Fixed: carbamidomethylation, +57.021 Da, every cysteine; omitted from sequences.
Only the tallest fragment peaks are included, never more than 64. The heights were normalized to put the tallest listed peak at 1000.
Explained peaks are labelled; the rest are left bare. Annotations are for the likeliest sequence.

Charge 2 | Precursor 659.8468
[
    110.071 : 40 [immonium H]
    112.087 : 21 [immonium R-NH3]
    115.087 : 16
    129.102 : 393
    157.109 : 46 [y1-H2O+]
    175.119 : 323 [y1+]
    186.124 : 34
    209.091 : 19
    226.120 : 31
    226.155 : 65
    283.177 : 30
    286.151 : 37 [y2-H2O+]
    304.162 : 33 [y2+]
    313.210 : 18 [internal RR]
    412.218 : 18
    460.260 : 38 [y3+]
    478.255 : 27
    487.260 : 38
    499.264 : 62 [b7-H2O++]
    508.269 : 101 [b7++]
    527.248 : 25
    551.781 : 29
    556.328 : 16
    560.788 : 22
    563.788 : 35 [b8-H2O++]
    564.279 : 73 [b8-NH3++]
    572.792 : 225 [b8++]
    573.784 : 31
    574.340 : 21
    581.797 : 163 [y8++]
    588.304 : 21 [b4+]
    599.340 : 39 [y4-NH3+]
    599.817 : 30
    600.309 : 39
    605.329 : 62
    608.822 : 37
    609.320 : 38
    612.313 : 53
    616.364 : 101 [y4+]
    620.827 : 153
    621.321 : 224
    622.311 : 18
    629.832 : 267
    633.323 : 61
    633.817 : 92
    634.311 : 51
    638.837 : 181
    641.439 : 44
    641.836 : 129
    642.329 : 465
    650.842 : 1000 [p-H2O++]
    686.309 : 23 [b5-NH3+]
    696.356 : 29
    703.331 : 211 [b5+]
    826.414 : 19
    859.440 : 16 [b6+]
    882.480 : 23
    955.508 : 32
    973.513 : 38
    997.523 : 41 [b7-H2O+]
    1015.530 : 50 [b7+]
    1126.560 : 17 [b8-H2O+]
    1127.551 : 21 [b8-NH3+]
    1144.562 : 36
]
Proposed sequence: RFFHDRRER
ID confidence: secure, 99%
PTMs: none
Calculated mass: 1317.6803 Da
Precursor mass error: -0.9 ppm
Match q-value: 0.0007
Organism: Homo sapiens
Residues the ladder does not order: F2-H4

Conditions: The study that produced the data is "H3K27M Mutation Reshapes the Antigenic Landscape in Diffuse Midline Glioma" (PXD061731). Sample species: Homo sapiens. Experimental condition: strain: BT245; material: cells; genotype: H3K27M knockout (mutant H3F3A allele disrupted); health: diffuse midline glioma, H3K27-altered; treatment: untreated; medium: tumour stem medium; extract: HLA class I immunoprecipitation (W6/32). The peptides were measured without protease digestion. Spectra were acquired by HCD fragmentation; the instrument was Orbitrap Exploris 480.